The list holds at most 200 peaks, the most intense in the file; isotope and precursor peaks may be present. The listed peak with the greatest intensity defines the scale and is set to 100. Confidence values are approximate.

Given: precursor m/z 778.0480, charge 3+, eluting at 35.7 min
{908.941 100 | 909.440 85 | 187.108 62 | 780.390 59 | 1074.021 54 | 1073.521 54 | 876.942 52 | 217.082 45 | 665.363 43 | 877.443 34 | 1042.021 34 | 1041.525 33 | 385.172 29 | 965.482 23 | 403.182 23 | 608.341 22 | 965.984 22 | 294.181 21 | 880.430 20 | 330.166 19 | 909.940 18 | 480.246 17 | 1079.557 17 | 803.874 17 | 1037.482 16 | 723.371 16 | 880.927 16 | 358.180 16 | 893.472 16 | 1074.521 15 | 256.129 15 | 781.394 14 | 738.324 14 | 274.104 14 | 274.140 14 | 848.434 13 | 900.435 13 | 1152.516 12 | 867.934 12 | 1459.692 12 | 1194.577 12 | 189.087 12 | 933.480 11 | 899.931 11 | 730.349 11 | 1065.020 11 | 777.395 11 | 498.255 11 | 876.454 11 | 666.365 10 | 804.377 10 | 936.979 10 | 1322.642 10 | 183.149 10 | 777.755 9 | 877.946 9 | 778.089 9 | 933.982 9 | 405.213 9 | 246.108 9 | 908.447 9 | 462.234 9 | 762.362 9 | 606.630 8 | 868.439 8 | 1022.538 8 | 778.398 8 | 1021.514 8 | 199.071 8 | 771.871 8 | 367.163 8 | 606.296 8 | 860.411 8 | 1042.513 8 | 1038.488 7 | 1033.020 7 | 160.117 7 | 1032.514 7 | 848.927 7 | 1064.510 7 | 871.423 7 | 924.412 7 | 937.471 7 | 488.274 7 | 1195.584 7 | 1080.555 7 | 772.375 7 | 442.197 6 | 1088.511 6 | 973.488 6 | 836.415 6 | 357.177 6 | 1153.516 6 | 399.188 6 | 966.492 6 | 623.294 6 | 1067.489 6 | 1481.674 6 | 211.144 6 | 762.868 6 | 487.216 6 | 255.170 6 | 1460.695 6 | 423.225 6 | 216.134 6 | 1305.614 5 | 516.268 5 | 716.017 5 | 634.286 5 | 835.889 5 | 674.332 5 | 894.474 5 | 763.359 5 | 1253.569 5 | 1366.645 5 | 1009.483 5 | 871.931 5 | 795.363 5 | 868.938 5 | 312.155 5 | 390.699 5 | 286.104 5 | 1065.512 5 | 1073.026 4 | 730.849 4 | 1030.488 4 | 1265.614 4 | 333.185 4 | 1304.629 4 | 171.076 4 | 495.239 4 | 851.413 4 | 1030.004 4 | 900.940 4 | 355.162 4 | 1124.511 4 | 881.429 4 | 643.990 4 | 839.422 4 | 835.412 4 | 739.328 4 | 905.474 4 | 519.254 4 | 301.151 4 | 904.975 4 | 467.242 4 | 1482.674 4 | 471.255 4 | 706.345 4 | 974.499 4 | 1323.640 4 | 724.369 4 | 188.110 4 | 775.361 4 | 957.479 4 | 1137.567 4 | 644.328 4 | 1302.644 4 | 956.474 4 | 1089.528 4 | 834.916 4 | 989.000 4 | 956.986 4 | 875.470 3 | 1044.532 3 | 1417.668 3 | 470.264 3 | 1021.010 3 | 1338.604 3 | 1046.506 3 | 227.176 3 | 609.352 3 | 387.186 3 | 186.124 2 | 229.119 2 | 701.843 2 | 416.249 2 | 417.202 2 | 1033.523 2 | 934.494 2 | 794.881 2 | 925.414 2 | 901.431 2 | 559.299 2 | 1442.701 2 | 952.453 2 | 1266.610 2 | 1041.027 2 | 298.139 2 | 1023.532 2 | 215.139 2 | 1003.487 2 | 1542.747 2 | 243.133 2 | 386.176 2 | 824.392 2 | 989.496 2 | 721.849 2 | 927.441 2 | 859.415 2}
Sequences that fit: {"SVSELPIM(ox)HQDWLNGK(cm)EFK": "40%", "something unlisted": "60%"}
Observed mass: 2331.122 Da
Peak identities: 183.149 [internal LP-28], 187.108 [b(2)], 188.110 [b(2) isotope], 189.087 [internal SE-28], 199.071 [internal SE-18], 211.144 [internal LP], 215.139 [internal EL-28], 217.082 [internal SE], 243.133 [internal EL], 256.129 [b(3)-18], 274.140 [b(3)], 294.181 [y(2)], 312.155 [internal SEL-18], 330.166 [internal SEL], 358.180 [internal PIM(ox)], 385.172 [b(4)-18], 386.176 [b(4)-18 isotope], 390.699 [y(6)^2], 403.182 [b(4)], 405.213 [y(3)-18], 423.225 [y(3)], 471.255 [internal LNGK(cm)], 487.216 [internal NGK(cm)E], 488.274 [a(5)], 495.239 [internal PIM(ox)H], 498.255 [b(5)-18], 516.268 [b(5)], 623.294 [internal PIM(ox)HQ], 716.017 [y(17)^3], 730.349 [y(11)^2], 730.849 [y(11)^2 isotope], 738.324 [internal PIM(ox)HQD], 739.328 [internal PIM(ox)HQD isotope], 771.871 [y(12)-64^2], 772.375 [y(12)-64^2 isotope], 780.390 [y(6)], 781.394 [y(6) isotope], 795.363 [y(12)-17^2], 803.874 [y(12)^2], 804.377 [y(12)^2 isotope], 851.413 [y(13)-18^2], 860.411 [y(13)^2], 875.470 [y(7)-18], 876.454 [y(7)-17], 876.942 [y(14)-64^2], 877.443 [y(14)-64^2 isotope], 877.946 [y(14)-64^2 2nd isotope], 893.472 [y(7)], 894.474 [y(7) isotope], 899.931 [y(14)-18^2], 900.435 [y(14)-18^2 isotope], 900.940 [y(14)-18^2 2nd isotope], 908.941 [y(14)^2], 909.440 [y(14)^2 isotope], 909.940 [y(14)^2 2nd isotope], 933.480 [y(15)-64^2], 933.982 [y(15)-64^2 isotope], 956.474 [y(15)-18^2], 965.482 [y(15)^2], 965.984 [y(15)^2 isotope], 966.492 [y(15)^2 2nd isotope], 1030.004 [y(16)^2], 1041.525 [y(17)-64^2], 1042.021 [y(17)-64^2 isotope], 1064.510 [y(17)-18^2], 1065.020 [y(17)-18^2 isotope], 1065.512 [y(17)-18^2 2nd isotope], 1073.521 [y(17)^2], 1074.021 [y(17)^2 isotope], 1074.521 [y(17)^2 2nd isotope], 1079.557 [y(8)], 1080.555 [y(8) isotope], 1194.577 [y(9)], 1195.584 [y(9) isotope], 1304.629 [y(10)-18], 1305.614 [y(10)-17], 1322.642 [y(10)], 1323.640 [y(10) isotope], 1459.692 [y(11)], 1460.695 [y(11) isotope]

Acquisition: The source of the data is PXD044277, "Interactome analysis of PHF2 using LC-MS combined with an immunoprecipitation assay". Taxonomy: Homo sapiens. Conditions of this sample: strain: HepG2; material: cells; genotype: overexpression of Flag/SBP-tagged PHF2; extract: anti-Flag affinity pull-down; treatment: bait: Flag/SBP-PHF2. Enzyme: trypsin. Recorded with HCD fragmentation (instrument: Q Exactive).